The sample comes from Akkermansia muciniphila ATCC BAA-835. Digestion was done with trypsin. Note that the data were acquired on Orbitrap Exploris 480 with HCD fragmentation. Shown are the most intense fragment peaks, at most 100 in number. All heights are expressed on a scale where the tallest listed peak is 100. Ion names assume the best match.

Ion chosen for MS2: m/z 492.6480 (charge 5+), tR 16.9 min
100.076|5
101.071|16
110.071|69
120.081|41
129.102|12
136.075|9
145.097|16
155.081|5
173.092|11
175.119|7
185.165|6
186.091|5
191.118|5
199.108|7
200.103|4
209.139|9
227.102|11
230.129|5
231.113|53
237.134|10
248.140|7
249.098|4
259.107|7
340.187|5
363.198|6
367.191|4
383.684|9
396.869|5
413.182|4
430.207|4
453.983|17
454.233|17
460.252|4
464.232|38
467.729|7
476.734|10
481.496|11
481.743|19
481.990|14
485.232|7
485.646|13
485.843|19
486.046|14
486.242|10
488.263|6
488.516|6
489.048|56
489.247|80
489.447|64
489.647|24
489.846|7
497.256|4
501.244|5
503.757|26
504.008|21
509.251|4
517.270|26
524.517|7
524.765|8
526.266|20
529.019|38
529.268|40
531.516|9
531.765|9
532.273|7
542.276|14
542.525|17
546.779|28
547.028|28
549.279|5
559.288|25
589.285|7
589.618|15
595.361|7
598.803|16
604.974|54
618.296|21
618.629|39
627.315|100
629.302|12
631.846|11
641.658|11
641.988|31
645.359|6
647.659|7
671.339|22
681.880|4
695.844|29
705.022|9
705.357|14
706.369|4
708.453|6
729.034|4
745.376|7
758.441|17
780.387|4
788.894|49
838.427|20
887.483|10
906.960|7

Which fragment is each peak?
mz,ion
175.119,y1
363.198,y3
706.369,y6
460.252,y8++
517.270,y9++
598.803,y10++
627.315,y11++
695.844,y12++
464.232,y12+++
745.376,y13++
497.256,y13+++
788.894,y14++
526.266,y14+++
838.427,y15++
559.288,y15+++
906.960,y16++
604.974,y16+++
647.659,y17+++
671.339,y18+++
705.022,y19+++
230.129,y4-NH3++
780.387,y14-NH3++
259.107,b2-NH3
430.207,b4-H2O
501.244,b5-H2O
629.302,b6-H2O
383.684,b7-H2O++
476.734,b9-H2O++
101.071,a1
248.140,a2
489.048,p-H2O^5
489.247,p-NH3^5
145.097,internal AT-CO
155.081,internal AT-H2O
173.092,internal AT
200.103,internal AQ
209.139,internal HV-CO
237.134,internal HV
110.071,Imm-H
120.081,Imm-F
136.075,Imm-Y
489.447,p-NH3^5 isotope
489.647,p-NH3^5 2nd isotope
489.846,p-NH3^5 3rd isotope
705.357,y19+++ isotope

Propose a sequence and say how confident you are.
QFATAQHVSVHGYNGRETLTSR (prob. 0.99)

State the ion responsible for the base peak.
You are looking at y11++ at m/z 627.315, which corresponds to the last 11 residues (GYNGRETLTSR), charge 2+.

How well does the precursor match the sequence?
theoretical_mz=492.6493; error=-2.7 ppm.

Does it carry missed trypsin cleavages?
1, located after R16.

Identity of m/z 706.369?
At m/z 706.369 the ion is y6, which denotes the last 6 residues (ETLTSR), charge 1+.